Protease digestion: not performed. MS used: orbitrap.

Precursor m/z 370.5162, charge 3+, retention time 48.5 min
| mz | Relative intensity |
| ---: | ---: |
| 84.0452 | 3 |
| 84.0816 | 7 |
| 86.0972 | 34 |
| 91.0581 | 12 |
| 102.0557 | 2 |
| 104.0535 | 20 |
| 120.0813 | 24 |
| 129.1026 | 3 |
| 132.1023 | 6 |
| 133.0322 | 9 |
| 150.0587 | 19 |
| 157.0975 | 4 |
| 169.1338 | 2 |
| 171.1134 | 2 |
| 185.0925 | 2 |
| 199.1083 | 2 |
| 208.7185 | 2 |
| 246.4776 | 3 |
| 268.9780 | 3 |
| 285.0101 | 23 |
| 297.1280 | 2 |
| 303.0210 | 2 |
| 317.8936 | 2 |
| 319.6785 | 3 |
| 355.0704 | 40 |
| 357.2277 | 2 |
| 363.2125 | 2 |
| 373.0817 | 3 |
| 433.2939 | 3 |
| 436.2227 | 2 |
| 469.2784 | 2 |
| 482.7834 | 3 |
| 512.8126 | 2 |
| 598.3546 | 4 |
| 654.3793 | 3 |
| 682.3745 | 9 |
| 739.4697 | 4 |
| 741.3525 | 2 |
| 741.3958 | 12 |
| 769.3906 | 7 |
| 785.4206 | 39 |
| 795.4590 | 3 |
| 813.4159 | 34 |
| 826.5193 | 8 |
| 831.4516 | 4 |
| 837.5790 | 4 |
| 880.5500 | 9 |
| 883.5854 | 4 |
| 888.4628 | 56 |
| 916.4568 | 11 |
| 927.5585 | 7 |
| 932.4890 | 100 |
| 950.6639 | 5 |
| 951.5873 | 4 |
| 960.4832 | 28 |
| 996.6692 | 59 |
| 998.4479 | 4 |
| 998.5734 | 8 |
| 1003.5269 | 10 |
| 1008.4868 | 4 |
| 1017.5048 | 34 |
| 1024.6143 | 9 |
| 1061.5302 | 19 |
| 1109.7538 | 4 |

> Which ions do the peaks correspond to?
104.0535 [imm M]; 120.0813 [imm F]; 150.0587 [y1]; 171.1134 [a2]; 199.1083 [b2]; 297.1280 [y2]; 654.3793 [a6]; 682.3745 [b6]; 785.4206 [a7]; 813.4159 [b7]; 932.4890 [a8]; 960.4832 [b8]; 1008.4868 [y8]

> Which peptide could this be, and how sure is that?
1. TPRNRGMFM - 0.99